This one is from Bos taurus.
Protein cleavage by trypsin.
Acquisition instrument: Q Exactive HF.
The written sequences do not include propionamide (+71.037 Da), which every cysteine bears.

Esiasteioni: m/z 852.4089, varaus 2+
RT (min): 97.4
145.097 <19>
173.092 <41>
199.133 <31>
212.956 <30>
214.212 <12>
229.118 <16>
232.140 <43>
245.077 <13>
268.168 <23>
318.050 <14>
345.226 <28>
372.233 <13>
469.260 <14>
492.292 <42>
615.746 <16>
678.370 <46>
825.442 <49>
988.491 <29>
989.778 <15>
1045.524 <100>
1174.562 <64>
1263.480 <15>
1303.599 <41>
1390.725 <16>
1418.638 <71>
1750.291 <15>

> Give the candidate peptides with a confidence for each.
ATIDEEGYFWFLGR, 99%

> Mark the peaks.
y2 (232.140) | y3 (345.226) | y4 (492.292) | y5 (678.370) | y6 (825.442) | y7 (988.491) | y8 (1045.524) | y9 (1174.562) | y10 (1303.599) | y11 (1418.638) | b2 (173.092) | b3-H2O (268.168) | a2 (145.097) | int(ID) (229.118) | int(DE) (245.077)

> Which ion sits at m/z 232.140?
The peak at m/z 232.140 is y2: the last 2 residues (GR), charge 1+.